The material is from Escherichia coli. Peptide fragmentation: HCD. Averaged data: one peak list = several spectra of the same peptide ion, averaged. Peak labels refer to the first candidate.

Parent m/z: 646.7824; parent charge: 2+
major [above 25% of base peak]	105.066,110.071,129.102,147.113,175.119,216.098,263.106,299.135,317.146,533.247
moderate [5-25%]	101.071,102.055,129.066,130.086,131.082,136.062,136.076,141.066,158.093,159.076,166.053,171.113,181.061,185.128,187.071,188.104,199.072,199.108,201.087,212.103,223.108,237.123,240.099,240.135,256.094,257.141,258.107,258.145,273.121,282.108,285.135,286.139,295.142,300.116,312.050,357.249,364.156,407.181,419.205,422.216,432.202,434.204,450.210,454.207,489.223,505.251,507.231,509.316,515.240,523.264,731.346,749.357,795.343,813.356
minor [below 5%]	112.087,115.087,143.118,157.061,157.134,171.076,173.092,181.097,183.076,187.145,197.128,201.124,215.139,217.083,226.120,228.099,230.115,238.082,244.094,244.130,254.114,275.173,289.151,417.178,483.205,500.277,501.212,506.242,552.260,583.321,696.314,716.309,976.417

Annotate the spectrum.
{"b2": 216.098, "b3-H2O": 299.135, "b3": 317.146, "y2": 263.106, "immonium H": 110.071, "int(PGGTH)": 450.210, "y8": 813.356, "immonium Y": 136.076, "y8-CH4SO": 749.357, "b2-NH3": 199.072, "y8-H2O": 795.343, "b3-NH3": 300.116, "y2-CH4SO": 199.108, "int(PGG)": 212.103, "a2": 188.104, "y1-CH4SO": 102.055, "y1": 166.053, "y3": 364.156, "immonium Q": 101.071, "y8^2+": 407.181, "y9": 976.417, "y7": 716.309, "y4-H2O": 483.205, "y4": 501.212, "a3": 289.151}

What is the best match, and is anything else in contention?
{"SQTYPGGTHTPM(+15.99)": 0.99}

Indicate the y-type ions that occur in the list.
y1, y2, y3, y4, y7, y8 and y9.

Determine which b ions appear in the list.
b2 and b3.

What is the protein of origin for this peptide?
Uncharacterized sulfatase YdeN (ydeN, P77318), residues 365 to 376.

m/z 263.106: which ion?
m/z 263.106 is y2: the last 2 residues (PM), charge 1+.